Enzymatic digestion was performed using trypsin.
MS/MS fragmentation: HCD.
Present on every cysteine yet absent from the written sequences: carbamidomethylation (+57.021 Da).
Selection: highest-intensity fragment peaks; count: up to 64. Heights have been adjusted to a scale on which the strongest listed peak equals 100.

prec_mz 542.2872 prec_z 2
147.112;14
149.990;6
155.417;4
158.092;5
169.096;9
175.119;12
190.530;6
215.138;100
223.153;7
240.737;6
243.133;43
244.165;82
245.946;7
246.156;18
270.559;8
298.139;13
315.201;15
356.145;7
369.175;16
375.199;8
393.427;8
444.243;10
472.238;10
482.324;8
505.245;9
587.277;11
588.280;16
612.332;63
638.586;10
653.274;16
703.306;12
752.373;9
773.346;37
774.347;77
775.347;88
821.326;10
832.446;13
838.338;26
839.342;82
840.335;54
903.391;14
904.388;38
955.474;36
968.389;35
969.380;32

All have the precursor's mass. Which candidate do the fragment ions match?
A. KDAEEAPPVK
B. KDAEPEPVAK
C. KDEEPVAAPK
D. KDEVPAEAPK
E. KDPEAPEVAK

Select D (KDEVPAEAPK). Matched b and y ion counts: 2 for A, 2 for B, 4 for C, 7 for D and 2 for E.

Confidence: 0.99
Interpreted peaks:
y2 244.165
y6 612.332
y9 955.474
internal PAEA 369.175
y3 315.201
y1 147.112
internal PAE 298.139
y4 444.243
b4 472.238
b3-NH3 356.145